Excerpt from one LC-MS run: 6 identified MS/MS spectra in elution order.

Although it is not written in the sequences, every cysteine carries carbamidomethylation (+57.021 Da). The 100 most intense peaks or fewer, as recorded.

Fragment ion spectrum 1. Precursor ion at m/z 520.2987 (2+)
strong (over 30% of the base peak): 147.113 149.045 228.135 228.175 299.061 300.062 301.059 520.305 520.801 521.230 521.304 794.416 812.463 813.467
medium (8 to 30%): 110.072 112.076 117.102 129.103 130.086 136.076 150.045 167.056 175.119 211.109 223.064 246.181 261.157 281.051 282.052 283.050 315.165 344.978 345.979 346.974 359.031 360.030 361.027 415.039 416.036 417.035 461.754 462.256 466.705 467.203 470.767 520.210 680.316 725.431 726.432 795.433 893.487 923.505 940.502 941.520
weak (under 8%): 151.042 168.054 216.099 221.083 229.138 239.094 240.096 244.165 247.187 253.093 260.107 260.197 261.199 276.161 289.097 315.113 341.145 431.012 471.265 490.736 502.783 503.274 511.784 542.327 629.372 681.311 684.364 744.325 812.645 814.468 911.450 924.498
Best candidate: VQSPRPEVK (98%)
Modified residues: none
Mass error: +0.6 ppm
Explained intensity: 34%
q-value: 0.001
Neutral mass: 1038.583 Da
Fragment assignments:
mz,ion
129.103,y_1-H2O+
130.086,y_1-NH3+
147.113,y_1+
211.109,b_2-NH3+
228.135,b_2+
229.138,b_2+ isotope
246.181,y_2+
247.187,y_2+ isotope
315.165,b_3+
461.754,y_8-H2O++
462.256,y_8-H2O++ isotope
470.767,y_8++
471.265,y_8++ isotope
511.784,parent-NH3++
725.431,y_6+
726.432,y_6+ isotope
794.416,b_7+
795.433,y_7-NH3+
812.463,y_7+
813.467,y_7+ isotope
814.468,y_7+ 2nd isotope
893.487,b_8+

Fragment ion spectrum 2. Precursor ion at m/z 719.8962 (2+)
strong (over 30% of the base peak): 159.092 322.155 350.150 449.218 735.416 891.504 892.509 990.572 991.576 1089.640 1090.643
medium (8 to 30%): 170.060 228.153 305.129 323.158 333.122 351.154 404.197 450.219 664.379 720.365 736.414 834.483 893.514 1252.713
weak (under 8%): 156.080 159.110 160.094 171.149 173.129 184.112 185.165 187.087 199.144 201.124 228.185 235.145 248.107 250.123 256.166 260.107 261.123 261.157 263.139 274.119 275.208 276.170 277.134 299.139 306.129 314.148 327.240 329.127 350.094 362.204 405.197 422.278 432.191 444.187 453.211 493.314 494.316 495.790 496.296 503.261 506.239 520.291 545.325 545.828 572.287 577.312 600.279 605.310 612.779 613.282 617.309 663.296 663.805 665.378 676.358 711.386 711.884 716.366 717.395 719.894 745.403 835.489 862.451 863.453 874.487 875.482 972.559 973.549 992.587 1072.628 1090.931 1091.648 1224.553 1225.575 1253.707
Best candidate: WYVVGVAGNAFKK (99%)
Modified residues: none
Mass error: +0.7 ppm
Explained intensity: 78%
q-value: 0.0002
Neutral mass: 1437.778 Da
Fragment assignments:
mz,ion
159.092,imm. W
160.094,imm. W isotope
171.149,int VV-CO
199.144,int VV
235.145,int YV-CO
256.166,int VVG
263.139,int YV
275.208,y_2+
276.170,int FK
314.148,int AGNA
322.155,a_2+
323.158,a_2+ isotope
350.150,b_2+
351.154,b_2+ isotope
422.278,y_3+
449.218,b_3+
450.219,b_3+ isotope
493.314,y_4+
494.316,y_4+ isotope
495.790,y_10++
496.296,y_10++ isotope
545.325,y_11++
545.828,y_11++ isotope
577.312,a_5+
605.310,b_5+
664.379,y_6+
665.378,y_6+ isotope
711.386,parent-NH3++
711.884,parent-NH3++ isotope
719.894,parent++
735.416,y_7+
736.414,y_7+ isotope
834.483,y_8+
835.489,y_8+ isotope
874.487,y_9-NH3+
891.504,y_9+
892.509,y_9+ isotope
893.514,y_9+ 2nd isotope
973.549,y_10-NH3+
990.572,y_10+
991.576,y_10+ isotope
992.587,y_10+ 2nd isotope
1089.640,y_11+
1090.643,y_11+ isotope
1091.648,y_11+ 2nd isotope
1252.713,y_12+
1253.707,y_12+ isotope

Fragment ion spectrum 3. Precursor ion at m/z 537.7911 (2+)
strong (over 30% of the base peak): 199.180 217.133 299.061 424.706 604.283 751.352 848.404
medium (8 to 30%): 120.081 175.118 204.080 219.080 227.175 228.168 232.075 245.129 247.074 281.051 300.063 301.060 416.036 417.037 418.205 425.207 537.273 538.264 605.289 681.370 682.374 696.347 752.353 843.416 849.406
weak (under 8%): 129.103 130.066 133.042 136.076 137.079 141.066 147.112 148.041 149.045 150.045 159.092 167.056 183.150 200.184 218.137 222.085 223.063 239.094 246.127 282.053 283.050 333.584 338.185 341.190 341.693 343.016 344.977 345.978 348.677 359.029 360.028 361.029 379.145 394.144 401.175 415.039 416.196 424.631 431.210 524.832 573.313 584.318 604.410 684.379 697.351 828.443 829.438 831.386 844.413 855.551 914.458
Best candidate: LLPFWNER (98%)
Modified residues: none
Mass error: +1.7 ppm
Explained intensity: 60%
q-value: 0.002
Neutral mass: 1073.568 Da
Fragment assignments:
mz,ion
120.081,imm. F
159.092,imm. W
175.118,y_1+
199.180,a_2+
200.184,a_2+ isotope
217.133,int PF-CO
218.137,int PF-CO isotope
227.175,b_2+
245.129,int PF
401.175,y_3-NH3+
416.196,y_6-NH3++
418.205,y_3+
424.706,y_6++
425.207,y_6++ isotope
431.210,int PFW
604.283,y_4+
605.289,y_4+ isotope
751.352,y_5+
752.353,y_5+ isotope
848.404,y_6+
849.406,y_6+ isotope

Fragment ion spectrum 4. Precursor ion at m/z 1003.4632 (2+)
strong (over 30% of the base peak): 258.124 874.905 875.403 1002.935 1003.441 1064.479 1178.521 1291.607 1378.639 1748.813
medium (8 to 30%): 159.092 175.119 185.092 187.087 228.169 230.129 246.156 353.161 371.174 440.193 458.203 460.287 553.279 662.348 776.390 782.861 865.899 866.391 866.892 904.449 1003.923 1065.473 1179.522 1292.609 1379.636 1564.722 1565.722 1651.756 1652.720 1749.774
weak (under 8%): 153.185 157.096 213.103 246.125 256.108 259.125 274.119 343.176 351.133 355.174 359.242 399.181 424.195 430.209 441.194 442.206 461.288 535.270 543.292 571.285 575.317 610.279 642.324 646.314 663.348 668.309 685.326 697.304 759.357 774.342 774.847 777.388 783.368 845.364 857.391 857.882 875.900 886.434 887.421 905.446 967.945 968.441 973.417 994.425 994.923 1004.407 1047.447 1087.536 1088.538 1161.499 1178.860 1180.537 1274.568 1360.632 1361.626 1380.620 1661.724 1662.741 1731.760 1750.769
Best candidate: AWPSWSLNCQNSDTLAR (99%)
Modified residues: only the fixed ones
Mass error: +0.3 ppm
Explained intensity: 78%
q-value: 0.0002
Neutral mass: 2004.912 Da
Fragment assignments:
mz,ion
157.096,int PS-CO
159.092,imm. W
175.119,y_1+
185.092,int PS
230.129,a_2+
246.125,int SW-CO
246.156,y_2+
256.108,int SW-H2O
258.124,b_2+
259.125,b_2+ isotope
274.119,int SW
353.161,int WPS-H2O
355.174,b_3+
359.242,y_3+
371.174,int WPS
424.195,b_4-H2O+
442.206,b_4+
458.203,int PSWS
460.287,y_4+
461.288,y_4+ isotope
571.285,int PSWSL
575.317,y_5+
610.279,b_5-H2O+
646.314,y_11++
662.348,y_6+
663.348,y_6+ isotope
685.326,int PSWSLN
697.304,b_6-H2O+
759.357,y_7-NH3+
774.342,y_13-NH3++
774.847,y_13-NH3++ isotope
776.390,y_7+
777.388,y_7+ isotope
782.861,y_13++
783.368,y_13++ isotope
865.899,y_15-H2O++
866.391,y_15-NH3++
866.892,y_15-NH3++ isotope
874.905,y_15++
875.403,y_15++ isotope
875.900,y_15++ 2nd isotope
886.434,y_8-H2O+
887.421,y_8-NH3+
904.449,y_8+
905.446,y_8+ isotope
967.945,y_16++
968.441,y_16++ isotope
1047.447,y_9-NH3+
1064.479,y_9+
1065.473,y_9+ isotope
1161.499,y_10-NH3+
1178.521,y_10+
1179.522,y_10+ isotope
1274.568,y_11-NH3+
1291.607,y_11+
1292.609,y_11+ isotope
1360.632,y_12-H2O+
1361.626,y_12-H2O+ isotope
1378.639,y_12+
1379.636,y_12+ isotope
1564.722,y_13+
1565.722,y_13+ isotope
1651.756,y_14+
1731.760,y_15-NH3+
1748.813,y_15+

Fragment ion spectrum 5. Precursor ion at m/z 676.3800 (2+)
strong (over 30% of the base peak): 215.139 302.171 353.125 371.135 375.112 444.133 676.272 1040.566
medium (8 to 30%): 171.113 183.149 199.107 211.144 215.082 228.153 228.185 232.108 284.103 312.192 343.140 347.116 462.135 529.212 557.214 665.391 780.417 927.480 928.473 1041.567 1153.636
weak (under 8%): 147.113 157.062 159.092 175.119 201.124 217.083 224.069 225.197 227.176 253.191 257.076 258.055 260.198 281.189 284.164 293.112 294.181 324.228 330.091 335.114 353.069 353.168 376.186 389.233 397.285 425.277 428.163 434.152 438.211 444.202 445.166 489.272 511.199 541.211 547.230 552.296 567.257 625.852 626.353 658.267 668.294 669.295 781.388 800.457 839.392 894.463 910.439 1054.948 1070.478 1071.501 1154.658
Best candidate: TPILFDIYEIK (99%)
Modified residues: none
Mass error: +1.4 ppm
Explained intensity: 20%
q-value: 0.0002
Neutral mass: 1350.745 Da
Fragment assignments:
mz,ion
147.113,y_1+
171.113,a_2+
199.107,b_2+
260.198,y_2+
294.181,b_3-H2O+
312.192,b_3+
389.233,y_3+
425.277,b_4+
552.296,y_4+
625.852,y_10++
626.353,y_10++ isotope
665.391,y_5+
780.417,y_6+
800.457,b_7+
910.439,y_7-NH3+
927.480,y_7+
1040.566,y_8+
1041.567,y_8+ isotope
1153.636,y_9+

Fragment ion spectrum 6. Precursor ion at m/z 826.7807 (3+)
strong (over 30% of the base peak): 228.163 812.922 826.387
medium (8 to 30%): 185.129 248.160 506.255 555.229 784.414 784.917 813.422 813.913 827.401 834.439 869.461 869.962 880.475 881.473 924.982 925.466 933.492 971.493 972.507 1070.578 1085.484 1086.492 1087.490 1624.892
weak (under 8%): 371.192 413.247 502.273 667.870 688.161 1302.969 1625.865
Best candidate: ALLDSLQLGPDALTVHLMNEVTK (90%)
Modified residues: none
Mass error: +0.1 ppm
Explained intensity: 38%
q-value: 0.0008
Neutral mass: 2477.320 Da
Fragment assignments:
mz,ion
185.129,b_2+
248.160,y_2+
413.247,b_4+
784.414,y_14++
784.917,y_14++ isotope
812.922,y_15++
813.422,y_15++ isotope
834.439,y_7+
869.461,y_16++
869.962,y_16++ isotope
924.982,y_17-NH3++
933.492,y_17++
971.493,y_8+
1070.578,y_9+

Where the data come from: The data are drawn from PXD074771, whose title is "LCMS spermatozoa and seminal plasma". Taxon: Equus caballus. Experimental condition: material: spermatozoa (semen pellet). The enzyme used for digestion was trypsin. Acquisition: HCD on Q Exactive HF.